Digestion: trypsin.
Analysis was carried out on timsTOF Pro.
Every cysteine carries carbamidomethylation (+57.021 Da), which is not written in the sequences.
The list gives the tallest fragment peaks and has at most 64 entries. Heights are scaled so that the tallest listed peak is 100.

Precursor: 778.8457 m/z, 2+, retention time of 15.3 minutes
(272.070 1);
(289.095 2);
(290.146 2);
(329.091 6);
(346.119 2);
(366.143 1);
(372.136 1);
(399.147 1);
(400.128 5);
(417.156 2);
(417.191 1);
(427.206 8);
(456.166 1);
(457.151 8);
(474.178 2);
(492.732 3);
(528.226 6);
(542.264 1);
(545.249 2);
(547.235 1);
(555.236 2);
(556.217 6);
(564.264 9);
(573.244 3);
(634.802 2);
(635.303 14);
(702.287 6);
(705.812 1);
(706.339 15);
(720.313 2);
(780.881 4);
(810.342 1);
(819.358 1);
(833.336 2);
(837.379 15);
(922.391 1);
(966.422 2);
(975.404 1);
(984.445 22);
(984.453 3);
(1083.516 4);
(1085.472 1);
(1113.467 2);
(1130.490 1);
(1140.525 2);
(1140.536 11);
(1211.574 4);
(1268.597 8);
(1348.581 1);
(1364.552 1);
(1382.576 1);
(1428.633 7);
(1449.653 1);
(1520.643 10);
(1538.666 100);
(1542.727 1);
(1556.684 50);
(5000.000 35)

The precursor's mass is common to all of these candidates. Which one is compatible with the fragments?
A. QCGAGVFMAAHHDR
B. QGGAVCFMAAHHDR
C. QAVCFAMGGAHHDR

A. How many b and y ions match? 24 for A, 14 for B and 8 for C.

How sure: near certain, 99%
Ion assignments: 1556.684 prec; 984.445 y8; 706.339 y6; 837.379 y7; 635.303 y5; 1140.536 y10; 564.264 y4; 457.151 b5-17; 427.206 y3; 1268.597 y12; 1428.633 y13; 556.217 b6-17; 329.091 b3-17; 400.128 b4-17; 1083.516 y9; 1211.574 y11; 492.732 y8^2; 573.244 b6; 555.236 b6-18; 417.156 b4; 346.119 b3; 474.178 b5; 289.095 b2; 720.313 b7; 833.336 b8-18; 634.802 y12^2; 1113.467 b11-17; 290.146 y2; 545.249 a6; 272.070 b2-17; 1382.576 b13; 456.166 b5-18; 922.391 b9; 399.147 b4-18; 1130.490 b11; 705.812 y13-18^2; 547.235 y4-17; 1364.552 b13-18; 542.264 y9^2